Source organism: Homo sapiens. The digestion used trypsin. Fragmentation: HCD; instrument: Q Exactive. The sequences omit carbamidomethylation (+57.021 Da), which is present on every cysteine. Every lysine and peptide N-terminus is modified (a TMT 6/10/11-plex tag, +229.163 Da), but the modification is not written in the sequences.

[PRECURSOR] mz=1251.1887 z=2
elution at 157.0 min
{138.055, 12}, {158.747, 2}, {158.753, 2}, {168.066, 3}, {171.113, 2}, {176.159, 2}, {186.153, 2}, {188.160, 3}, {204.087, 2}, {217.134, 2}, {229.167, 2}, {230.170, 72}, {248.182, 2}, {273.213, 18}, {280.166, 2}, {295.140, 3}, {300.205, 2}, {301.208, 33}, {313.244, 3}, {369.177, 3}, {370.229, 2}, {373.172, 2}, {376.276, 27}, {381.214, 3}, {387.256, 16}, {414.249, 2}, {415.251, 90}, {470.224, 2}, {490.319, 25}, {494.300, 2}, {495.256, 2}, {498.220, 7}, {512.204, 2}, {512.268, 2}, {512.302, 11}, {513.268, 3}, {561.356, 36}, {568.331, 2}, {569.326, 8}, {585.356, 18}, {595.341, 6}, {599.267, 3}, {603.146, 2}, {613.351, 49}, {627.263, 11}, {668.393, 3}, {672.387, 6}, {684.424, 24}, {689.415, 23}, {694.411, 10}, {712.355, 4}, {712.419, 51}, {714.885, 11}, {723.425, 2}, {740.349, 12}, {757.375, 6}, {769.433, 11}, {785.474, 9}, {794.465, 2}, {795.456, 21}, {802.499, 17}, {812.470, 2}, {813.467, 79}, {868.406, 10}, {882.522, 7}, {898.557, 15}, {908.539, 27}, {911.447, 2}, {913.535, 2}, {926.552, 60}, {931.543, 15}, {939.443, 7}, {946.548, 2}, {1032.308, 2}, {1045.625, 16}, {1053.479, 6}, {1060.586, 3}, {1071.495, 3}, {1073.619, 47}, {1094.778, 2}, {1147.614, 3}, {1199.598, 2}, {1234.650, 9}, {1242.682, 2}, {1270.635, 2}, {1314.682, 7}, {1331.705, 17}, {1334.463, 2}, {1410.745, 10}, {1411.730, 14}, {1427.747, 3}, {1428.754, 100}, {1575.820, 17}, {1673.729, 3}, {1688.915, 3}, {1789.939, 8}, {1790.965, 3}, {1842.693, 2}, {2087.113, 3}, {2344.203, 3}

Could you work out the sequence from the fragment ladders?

The precursor appears at m/z 1251.1887 with charge 2+; its neutral mass is 2500.363 Da.

y series, read from the C-terminus, beginning at water plus a proton (19.018):
y1 376.276: +357.258 = K(+229.16)
y2 490.319: +114.043 = N
y3 561.356: +71.037 = A
y4 689.415: +128.059 = Q
y5 802.499: +113.084 = L/I
y6 931.543: +129.044 = E
y7 1060.586: +129.043 = E
y8 1147.614: +87.028 = S
y9 1234.650: +87.036 = S
y10 1331.705: +97.055 = P
y11 1428.754: +97.049 = P
y12 1575.820: +147.066 = F
y13 1688.915: +113.095 = L/I
y? 2087.113: +398.198 = a gap, left open
MH+ minus the last y ion: 414.26 = tentatively A + N, or G + Q, after taking off the terminal +229.16, order unknown

The b ions, taken from the N-terminus, build up from a proton (1.007):
b1 301.208: +300.201 = A with the terminal +229.16
b2 415.251: +114.043 = N
b3 512.302: +97.051 = P
b4 613.351: +101.049 = T
b5 712.419: +99.068 = V
b6 813.467: +101.048 = T
b7 926.552: +113.085 = L/I
b8 1073.619: +147.067 = F

Peptide match ANPTVTLFPPSSEELQANK; calc. mass 2500.358 Da. Note that the steps do not separate L from I.

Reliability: 0.99
Peak assignments: 376.276 (y1 +K); 490.319 (y2 +N); 561.356 (y3 +A); 689.415 (y4 +Q); 802.499 (y5 +L); 931.543 (y6 +E); 1060.586 (y7 +E); 1147.614 (y8 +S); 1234.650 (y9 +S); 1331.705 (y10 +P); 1428.754 (y11 +P); 714.885 (y11++); 1575.820 (y12 +F); 1688.915 (y13 +L); 1789.939 (y14 +T); 2087.113 (y17 +PTV); 301.208 (b1 +A); 415.251 (b2 +N); 512.302 (b3 +P); 613.351 (b4 +T); 712.419 (b5 +V); 813.467 (b6 +T); 926.552 (b7 +L); 1073.619 (b8 +F); 672.387 (y4-NH3); 785.474 (y5-NH3); 913.535 (y6-H2O); 1314.682 (y10-NH3); 1410.745 (y11-H2O); 1411.730 (y11-NH3); 595.341 (b4-H2O); 694.411 (b5-H2O); 795.456 (b6-H2O); 908.539 (b7-H2O); 273.213 (a1); 387.256 (a2); 585.356 (a4); 684.424 (a5); 898.557 (a7); 1045.625 (a8); 1242.682 (parent-NH3++); 369.177 (internal PPSS); 498.220 (internal PPSSE); 627.263 (internal PPSSEE); 230.170 (tag ion)